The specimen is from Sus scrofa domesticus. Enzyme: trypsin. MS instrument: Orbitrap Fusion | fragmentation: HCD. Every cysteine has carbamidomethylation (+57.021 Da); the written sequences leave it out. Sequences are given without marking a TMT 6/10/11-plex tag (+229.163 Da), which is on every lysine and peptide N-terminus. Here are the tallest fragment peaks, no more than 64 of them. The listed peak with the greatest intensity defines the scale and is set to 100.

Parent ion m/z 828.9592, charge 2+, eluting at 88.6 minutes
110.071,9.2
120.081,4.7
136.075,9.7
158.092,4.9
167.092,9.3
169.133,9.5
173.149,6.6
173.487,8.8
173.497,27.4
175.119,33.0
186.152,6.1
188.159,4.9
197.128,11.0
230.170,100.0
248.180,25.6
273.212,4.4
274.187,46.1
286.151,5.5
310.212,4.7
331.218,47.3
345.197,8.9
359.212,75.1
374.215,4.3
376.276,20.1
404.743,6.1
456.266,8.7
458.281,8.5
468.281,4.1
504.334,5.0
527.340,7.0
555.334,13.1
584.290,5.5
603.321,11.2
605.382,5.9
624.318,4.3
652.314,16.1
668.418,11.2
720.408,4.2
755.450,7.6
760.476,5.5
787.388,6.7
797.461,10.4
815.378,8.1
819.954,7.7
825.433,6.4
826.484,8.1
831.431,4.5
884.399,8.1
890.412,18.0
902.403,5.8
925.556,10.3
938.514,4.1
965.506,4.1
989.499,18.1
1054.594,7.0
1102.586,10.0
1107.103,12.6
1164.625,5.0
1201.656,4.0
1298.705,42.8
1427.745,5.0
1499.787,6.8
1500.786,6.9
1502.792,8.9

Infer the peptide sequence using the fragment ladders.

For precursor m/z 828.9592 and charge 2+: neutral mass 1655.904 Da.

The y-ion series, read from the C-terminus, with a start of 19.018 (water plus a proton):
y1 175.119: +156.101 = R
y3 374.215: +199.096 = possibly A + Q (order not shown)
y5 603.321: +229.106 = possibly Q + T (order not shown)
y7 831.431: +228.110 = possibly D + L/I, or E + V, or M + P (order not shown)
y9 989.499: +158.068 = possibly A + S, or G + T (order not shown)
y10 1102.586: +113.087 = L/I
y11 1201.656: +99.070 = V
y12 1298.705: +97.049 = P
Last y -> MH+ (whole peptide): 358.21 = E with the terminal +229.16

b ions in order from the N-terminus, measured from a proton (1.007):
b1 359.212: +358.205 = E with the terminal +229.16
b2 456.266: +97.054 = P
b3 555.334: +99.068 = V
b4 668.418: +113.084 = L/I
b5 755.450: +87.032 = S
b6 826.484: +71.034 = A
b7 925.556: +99.072 = V
b8 1054.594: +129.038 = E

From these steps alone: EPVLSAVE[229.106 Da][199.096 Da]R. I and L are not distinguished.

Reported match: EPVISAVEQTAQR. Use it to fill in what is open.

229.106 Da is QT, whose residues add up to 229.106.
199.096 Da is AQ, whose residues add up to 199.096.
The whole peptide comes to 1655.905 Da, against 1655.904 measured.

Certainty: confident
Peak assignments:
m/z 175.119: y1
m/z 374.215: y3
m/z 603.321: y5
m/z 831.431: y7
m/z 989.499: y9
m/z 1102.586: y10
m/z 1201.656: y11
m/z 1298.705: y12
m/z 359.212: b1
m/z 456.266: b2
m/z 555.334: b3
m/z 668.418: b4
m/z 755.450: b5
m/z 826.484: b6
m/z 925.556: b7
m/z 1054.594: b8
m/z 158.092: y1-NH3
m/z 286.151: y2-NH3
m/z 331.218: a1
m/z 527.340: a3
m/z 819.954: precursor-H2O 2+
m/z 169.133: internal-PV-CO
m/z 197.128: internal-PV
m/z 310.212: internal-PVI
m/z 468.281: internal-PVISA
m/z 230.170: cleaved tag